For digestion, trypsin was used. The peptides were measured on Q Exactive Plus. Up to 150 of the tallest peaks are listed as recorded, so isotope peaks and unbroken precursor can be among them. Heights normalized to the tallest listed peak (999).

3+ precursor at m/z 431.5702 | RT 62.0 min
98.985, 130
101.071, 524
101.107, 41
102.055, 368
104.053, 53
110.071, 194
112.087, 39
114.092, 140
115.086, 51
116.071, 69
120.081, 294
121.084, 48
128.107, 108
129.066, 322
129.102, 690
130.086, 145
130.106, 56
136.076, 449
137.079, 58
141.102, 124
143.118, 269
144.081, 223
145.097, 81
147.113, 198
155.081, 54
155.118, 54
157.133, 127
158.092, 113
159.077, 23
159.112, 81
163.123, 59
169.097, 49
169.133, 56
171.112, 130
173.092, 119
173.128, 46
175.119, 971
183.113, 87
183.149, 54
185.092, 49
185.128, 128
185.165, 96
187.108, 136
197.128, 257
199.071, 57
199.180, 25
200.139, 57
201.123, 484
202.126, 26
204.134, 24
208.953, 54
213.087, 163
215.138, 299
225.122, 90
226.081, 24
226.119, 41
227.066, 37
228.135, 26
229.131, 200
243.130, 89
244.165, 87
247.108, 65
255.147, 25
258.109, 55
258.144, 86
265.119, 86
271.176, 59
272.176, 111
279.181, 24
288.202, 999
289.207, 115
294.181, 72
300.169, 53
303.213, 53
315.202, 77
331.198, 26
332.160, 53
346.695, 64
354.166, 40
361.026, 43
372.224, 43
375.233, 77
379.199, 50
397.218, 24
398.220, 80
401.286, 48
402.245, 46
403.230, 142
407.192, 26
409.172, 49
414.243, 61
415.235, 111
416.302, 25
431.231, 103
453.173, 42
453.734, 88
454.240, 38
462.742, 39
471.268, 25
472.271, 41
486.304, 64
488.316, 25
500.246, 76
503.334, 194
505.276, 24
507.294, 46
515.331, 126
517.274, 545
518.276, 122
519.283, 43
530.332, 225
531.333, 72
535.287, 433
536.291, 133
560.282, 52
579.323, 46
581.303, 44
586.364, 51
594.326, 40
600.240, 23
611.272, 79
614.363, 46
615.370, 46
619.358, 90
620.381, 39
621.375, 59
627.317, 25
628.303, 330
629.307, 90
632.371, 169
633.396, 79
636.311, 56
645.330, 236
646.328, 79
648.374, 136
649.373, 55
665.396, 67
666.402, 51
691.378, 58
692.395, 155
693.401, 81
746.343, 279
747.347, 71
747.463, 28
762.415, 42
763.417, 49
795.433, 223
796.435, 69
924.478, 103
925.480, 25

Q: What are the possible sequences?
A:
* KSVYGLQNDIR (prob. 99%)

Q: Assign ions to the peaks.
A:
101.07: imm. Q
101.11: a1
112.09: imm. R-NH3
136.08: imm. Y
137.08: imm. Y iso1
158.09: y1-NH3
175.12: y1
271.18: y2-NH3
288.20: y2
289.21: y2 iso1
315.20: b3
403.23: y3
407.19: int(SVYG)
500.25: y4-NH3
507.29: a5
517.27: y4
518.28: y4 iso1
519.28: y4 iso2
535.29: b5
536.29: b5 iso1
627.32: y5-H2O
628.30: y5-NH3
629.31: y5-NH3 iso1
645.33: y5
646.33: y5 iso1
648.37: b6
649.37: b6 iso1
Another precursor seems to contribute: GAELEYESLKR, charge 3, m/z 432.23; its peaks: b2 129.07, b3 258.11, y2 303.21, y5 632.37, y6 795.43, y7 924.48